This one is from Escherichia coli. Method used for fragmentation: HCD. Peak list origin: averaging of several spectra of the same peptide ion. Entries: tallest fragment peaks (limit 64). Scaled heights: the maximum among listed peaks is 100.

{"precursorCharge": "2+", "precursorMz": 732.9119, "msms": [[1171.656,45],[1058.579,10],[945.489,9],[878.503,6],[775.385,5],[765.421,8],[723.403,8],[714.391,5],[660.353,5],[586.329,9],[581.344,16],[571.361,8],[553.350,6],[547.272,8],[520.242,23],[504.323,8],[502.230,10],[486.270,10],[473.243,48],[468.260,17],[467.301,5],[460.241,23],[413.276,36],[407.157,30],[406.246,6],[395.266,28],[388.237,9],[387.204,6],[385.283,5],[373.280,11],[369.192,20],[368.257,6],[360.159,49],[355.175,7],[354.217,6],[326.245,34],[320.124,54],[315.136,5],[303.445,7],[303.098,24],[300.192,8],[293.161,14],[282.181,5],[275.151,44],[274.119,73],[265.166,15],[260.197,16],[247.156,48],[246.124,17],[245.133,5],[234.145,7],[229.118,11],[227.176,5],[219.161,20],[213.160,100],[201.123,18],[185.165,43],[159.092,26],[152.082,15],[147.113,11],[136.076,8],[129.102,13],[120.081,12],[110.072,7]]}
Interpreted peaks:
y1 +K: 147.113
y2 +I: 260.197
y7: 765.421
y8 +L: 878.503
b2 +LV: 213.160
b3 +L: 326.245
b10: 1058.579
y1-H2O: 129.102
a2: 185.165
Peptide candidates:
1) LVLNM[Oxidation]LSTGLM[Oxidation]IK: firm, 99%
Modifications: oxidation on M5 and oxidation on M11
Molecular formula: C64H117N15O19S2
Theoretical neutral mass: 1463.8092 Da
Explained intensity: 20%
Bonds covered: 7 of 12
Protein match: N-acetylmuramic acid 6-phosphate etherase (murQ, P76535)
Protein positions: 203-215
Residues whose order the peaks leave open: L1-V2, N4-M5, S7-L10